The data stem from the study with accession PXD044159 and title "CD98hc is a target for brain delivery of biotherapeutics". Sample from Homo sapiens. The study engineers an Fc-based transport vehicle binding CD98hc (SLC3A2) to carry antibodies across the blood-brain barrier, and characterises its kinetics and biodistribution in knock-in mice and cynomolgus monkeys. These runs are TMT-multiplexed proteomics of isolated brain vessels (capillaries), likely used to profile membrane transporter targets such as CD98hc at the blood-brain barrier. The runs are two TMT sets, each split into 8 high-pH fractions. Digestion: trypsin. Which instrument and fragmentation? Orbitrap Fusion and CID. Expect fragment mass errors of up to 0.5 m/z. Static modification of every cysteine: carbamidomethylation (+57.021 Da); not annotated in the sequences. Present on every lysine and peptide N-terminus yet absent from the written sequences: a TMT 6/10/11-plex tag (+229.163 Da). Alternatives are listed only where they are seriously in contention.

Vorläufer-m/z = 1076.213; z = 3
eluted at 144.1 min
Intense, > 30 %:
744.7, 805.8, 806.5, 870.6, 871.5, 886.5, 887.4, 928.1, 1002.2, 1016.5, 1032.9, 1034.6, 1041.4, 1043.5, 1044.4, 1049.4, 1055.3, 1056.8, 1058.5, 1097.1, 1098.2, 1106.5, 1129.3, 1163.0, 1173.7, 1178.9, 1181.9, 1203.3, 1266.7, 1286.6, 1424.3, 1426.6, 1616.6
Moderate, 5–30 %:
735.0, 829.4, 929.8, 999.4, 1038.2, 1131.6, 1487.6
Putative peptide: GDINIEGPSM(ox)N(deam)IEGPDLNVEGPEGGLK
Estimated probability: 0.30
Could also be: GDINIEGPSM(ox)NIEGPDLN(deam)VEGPEGGLK (0.25); GDINIEGP(ox)SMNIEGPDLN(deam)VEGPEGGLK (0.10); GDIN(deam)IEGPSM(ox)NIEGPDLNVEGPEGGLK (0.05)
The fragments leave the site open.
Precursor neutral mass: 3225.617 Da
What each peak is, assuming the first: 805.8 (y14(2+)); 829.4 (y6); 870.6 (y15(2+)); 871.5 (b6); 886.5 (y7); 1056.8 (b18(2+)); 1058.5 (y18(2+)); 1106.5 (b19(2+)); 1178.9 (y21(2+)); 1426.6 (b26(2+)); 1487.6 (b12); 1616.6 (b13)